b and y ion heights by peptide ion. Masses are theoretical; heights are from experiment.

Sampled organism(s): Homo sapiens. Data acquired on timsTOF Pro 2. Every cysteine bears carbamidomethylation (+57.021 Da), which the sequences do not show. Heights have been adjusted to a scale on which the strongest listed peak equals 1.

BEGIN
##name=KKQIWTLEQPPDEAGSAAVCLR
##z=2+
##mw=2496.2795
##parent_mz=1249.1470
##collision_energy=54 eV
ProductMz,relative abundance,Ion
1599.743,0.815,y15
1470.701,1.000,y14
1342.642,0.769,y13
1155.652,0.508,b9
1033.510,0.861,y10
1027.594,0.954,b8
785.467,0.938,b6
689.376,0.461,y6
END

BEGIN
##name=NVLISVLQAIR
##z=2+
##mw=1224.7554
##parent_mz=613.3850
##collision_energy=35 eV
ProductMz,relative abundance,Ion
1012.651,0.549,y9
899.567,1.000,y8
786.483,0.951,y7
699.451,0.348,y6
600.383,0.732,y5
487.299,0.415,y4
327.203,0.671,b3
214.119,0.482,b2
END

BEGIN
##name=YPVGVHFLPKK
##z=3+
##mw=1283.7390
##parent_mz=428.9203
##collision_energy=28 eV
ProductMz,relative abundance,Ion
1024.630,0.244,y9
925.562,0.637,y8
868.540,0.326,y7
800.409,0.415,b7
769.472,0.606,y6
653.341,0.233,b6
632.413,0.829,y5
561.345,0.580,y10 2+
516.282,0.415,b5
512.819,0.404,y9 2+
485.345,0.591,y4
463.285,0.839,y8 2+
417.213,0.446,b4
385.240,0.710,y6 2+
372.261,1.000,y3
275.208,0.627,y2
END

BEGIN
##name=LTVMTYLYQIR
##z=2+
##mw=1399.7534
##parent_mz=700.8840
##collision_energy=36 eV
ProductMz,relative abundance,Ion
1226.649,0.234,b10
1186.629,0.701,y9
1113.565,0.347,b9
1087.560,0.419,y8
956.520,1.000,y7
855.472,0.701,y6
822.443,0.389,b7
692.409,0.611,y5
579.325,0.168,y4
546.296,0.377,b5
416.262,0.665,y3
END

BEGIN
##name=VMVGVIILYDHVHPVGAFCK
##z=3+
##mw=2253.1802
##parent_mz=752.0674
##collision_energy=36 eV
ProductMz,relative abundance,Ion
1429.668,0.044,y12
1266.605,0.049,y11
1151.578,0.196,y10
1078.063,0.583,y19 2+
1014.519,0.211,y9
1012.543,0.377,y18 2+
963.009,0.774,y17 2+
934.498,0.363,y16 2+
915.451,0.382,y8
884.964,0.843,y15 2+
828.422,0.436,y14 2+
778.392,1.000,y7
771.880,0.323,y13 2+
715.338,0.598,y12 2+
633.806,0.613,y11 2+
599.359,0.186,b6
582.270,0.265,y5
576.293,0.451,y10 2+
486.274,0.255,b5
454.212,0.397,y3
387.206,0.476,b4
307.143,0.289,y2
231.116,0.373,b2
END

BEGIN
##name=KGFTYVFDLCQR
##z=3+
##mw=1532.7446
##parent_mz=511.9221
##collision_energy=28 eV
ProductMz,relative abundance,Ion
1071.551,0.099,b9
958.467,0.562,b8
843.440,0.322,b7
838.388,0.532,y6
696.372,0.704,b6
691.319,1.000,y5
597.303,0.472,b5
576.292,0.541,y4
536.279,0.296,b9 2+
463.208,0.322,y3
333.192,0.258,b3
303.178,0.652,y2
END

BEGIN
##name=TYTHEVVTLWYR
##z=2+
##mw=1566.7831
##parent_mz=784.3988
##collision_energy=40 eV
ProductMz,relative abundance,Ion
1393.679,0.052,b11
1303.679,0.384,y10
1202.632,0.558,y9
1065.573,0.302,y8
1044.536,0.419,b9
936.530,1.000,y7
837.462,0.506,y6
830.404,0.326,b7
738.393,0.291,y5
731.336,0.546,b6
637.346,0.471,y4
632.267,0.924,b5
524.262,0.436,y3
503.225,0.465,b4
366.166,0.518,b3
338.182,0.384,y2
END

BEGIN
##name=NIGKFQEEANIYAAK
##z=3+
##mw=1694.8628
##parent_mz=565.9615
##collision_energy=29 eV
ProductMz,relative abundance,Ion
1131.543,0.299,b10
1017.500,0.369,b9
946.463,0.261,b8
879.457,0.911,y8
817.420,0.516,b7
791.417,0.656,y14 2+
750.414,0.376,y7
734.875,0.841,y13 2+
679.377,0.458,y6
565.334,0.644,y5
509.254,0.344,b9 2+
452.250,0.529,y4
375.711,1.000,y7 2+
END

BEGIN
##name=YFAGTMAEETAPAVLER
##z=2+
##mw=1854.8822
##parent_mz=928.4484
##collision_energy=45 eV
ProductMz,relative abundance,Ion
1545.758,0.215,y15
1474.721,0.186,y14
1417.699,0.154,y13
1340.583,0.219,b13
1316.651,0.283,y12
1185.611,0.721,y11
1172.493,0.283,b11
1114.574,0.417,y10
1101.456,0.162,b10
1000.408,0.190,b9
985.531,0.470,y9
871.365,0.259,b8
856.489,0.486,y8
755.441,0.376,y7
742.323,0.555,b7
684.404,1.000,y6
671.286,0.405,b6
587.351,0.190,y5
540.245,0.227,b5
516.314,0.211,y4
439.198,0.320,b4
417.246,0.320,y3
382.176,0.421,b3
311.139,0.340,b2
304.162,0.239,y2
END